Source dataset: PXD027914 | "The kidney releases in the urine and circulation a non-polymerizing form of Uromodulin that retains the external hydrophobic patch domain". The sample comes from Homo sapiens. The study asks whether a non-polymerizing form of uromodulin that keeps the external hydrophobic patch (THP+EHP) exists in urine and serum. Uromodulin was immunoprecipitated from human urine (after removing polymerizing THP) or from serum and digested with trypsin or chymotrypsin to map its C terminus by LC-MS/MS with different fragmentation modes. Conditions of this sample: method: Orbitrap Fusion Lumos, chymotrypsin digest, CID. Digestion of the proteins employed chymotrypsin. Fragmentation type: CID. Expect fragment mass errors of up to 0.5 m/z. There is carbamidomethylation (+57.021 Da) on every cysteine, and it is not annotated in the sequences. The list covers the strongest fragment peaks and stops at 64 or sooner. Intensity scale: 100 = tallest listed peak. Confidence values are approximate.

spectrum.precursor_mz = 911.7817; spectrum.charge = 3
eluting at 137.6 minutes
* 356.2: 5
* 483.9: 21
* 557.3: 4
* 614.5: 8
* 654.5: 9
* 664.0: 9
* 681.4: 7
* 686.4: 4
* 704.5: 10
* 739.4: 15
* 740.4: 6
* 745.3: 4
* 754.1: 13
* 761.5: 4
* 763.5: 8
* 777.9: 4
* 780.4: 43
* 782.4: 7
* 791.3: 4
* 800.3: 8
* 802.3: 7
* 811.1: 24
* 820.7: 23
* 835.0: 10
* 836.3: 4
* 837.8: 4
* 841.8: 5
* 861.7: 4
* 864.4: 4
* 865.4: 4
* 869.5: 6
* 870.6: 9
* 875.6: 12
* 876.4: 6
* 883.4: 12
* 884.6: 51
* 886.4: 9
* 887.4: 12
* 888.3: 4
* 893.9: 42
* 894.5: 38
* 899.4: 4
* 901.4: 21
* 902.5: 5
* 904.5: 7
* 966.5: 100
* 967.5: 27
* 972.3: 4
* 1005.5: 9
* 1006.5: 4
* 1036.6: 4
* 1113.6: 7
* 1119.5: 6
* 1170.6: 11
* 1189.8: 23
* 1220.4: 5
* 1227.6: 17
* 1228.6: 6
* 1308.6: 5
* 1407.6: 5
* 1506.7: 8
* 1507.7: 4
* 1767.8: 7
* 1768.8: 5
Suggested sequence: GFNTNQEIFQEVVGGFPSQAQVTVH
Conf.: 99%
Calculated mass: 2732.3194 Da | Mass error: +1.4 ppm | Intensity explained: 59% | Protein: Cholesteryl ester transfer protein (CETP, P11597) | Residues: 317-341 | Cleavage: one end was not made by the enzyme | Residues whose order the peaks leave open: G1-Q6, S18-Q19, A20-V22, T23-H25
Peak identities: 966.5 = y(9)+; 884.6 = b(16)++; 967.5 = y(9)+ 13C; 811.1 = b(15)++; 1189.8 = b(22)++; 483.9 = y(9)++; 1227.6 = y(12)+; 754.1 = b(13)++; 875.6 = b(16)-H2O++; 887.4 = b(8)-NH3+; 1170.6 = y(11)+; 704.5 = b(12)++ or y(14)-H2O++; 654.5 = y(6)+; 664.0 = y(13)++; 886.4 = b(8)-H2O+; 614.5 = y(12)++; 763.5 = a(7)+; 1506.7 = b(13)+; 904.5 = b(8)+; 1767.8 = b(16)+; 1113.6 = y(10)+; 1228.6 = y(12)+ 13C; 869.5 = y(8)+; 841.8 = y(16)++; 1407.6 = b(12)+; 1308.6 = b(11)+; 356.2 = y(3)+; 1768.8 = b(16)+ 13C; 1036.6 = y(19)++; 972.3 = y(18)++; 888.3 = b(8)-NH3+ 13C; 777.9 = y(15)++; 557.3 = y(10)++; 791.3 = b(7)+; 1507.7 = b(13)+ 13C